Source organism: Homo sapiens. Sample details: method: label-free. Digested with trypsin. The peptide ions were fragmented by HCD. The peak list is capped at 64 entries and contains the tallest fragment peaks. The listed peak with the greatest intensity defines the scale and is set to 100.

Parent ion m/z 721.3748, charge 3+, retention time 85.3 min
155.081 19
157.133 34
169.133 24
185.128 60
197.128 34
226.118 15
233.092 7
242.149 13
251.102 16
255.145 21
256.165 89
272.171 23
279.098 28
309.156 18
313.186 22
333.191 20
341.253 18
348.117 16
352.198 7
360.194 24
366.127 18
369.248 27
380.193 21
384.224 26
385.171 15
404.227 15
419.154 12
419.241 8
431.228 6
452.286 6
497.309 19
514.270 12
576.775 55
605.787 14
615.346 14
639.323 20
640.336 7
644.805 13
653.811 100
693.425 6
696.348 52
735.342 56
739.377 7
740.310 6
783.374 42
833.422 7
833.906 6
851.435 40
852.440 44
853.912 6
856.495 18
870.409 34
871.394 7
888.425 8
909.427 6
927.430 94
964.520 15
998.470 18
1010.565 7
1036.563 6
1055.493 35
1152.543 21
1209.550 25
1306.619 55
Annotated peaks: 272.171 y2 +PR; 419.241 y3 +F; 639.323 y5 +GY; 696.348 y6 +G; 783.374 y7 +S; 870.409 y8 +S; 927.430 y9 +G; 998.470 y10 +A; 1055.493 y11 +G; 1152.543 y12 +P; 576.775 y12++; 1209.550 y13 +G; 1306.619 y14 +P; 653.811 y14++; 735.342 y15++ +Y; 185.128 b2 +AL; 256.165 b3 +A; 369.248 b4 +L; 497.309 b5 +Q; 693.425 b7 +PV; 856.495 b8 +Y; 1010.565 b10 +PG; 255.145 y2-NH3; 909.427 y9-H2O; 644.805 y14-H2O++; 888.425 y18-H2O++; 157.133 a2; 341.253 a4; 155.081 int PG; 169.133 int PV-CO; 197.128 int PV; 226.118 int QP; 242.149 int LQ; 309.156 int PGPG; 313.186 int ALQ; 360.194 int PVY; 380.193 int PGPGA
Ranked matches:
1. ALALQPVYPGPGAGSSGGYFPR	secure
Modifications: none; Bonds covered: 17 of 21; Source protein: Krueppel-like factor 1 (KLF1, Q13351); Organism: Homo sapiens; Order not fixed by the main ion series: A1-L2, P6-V7, G18-Y19, P21-R22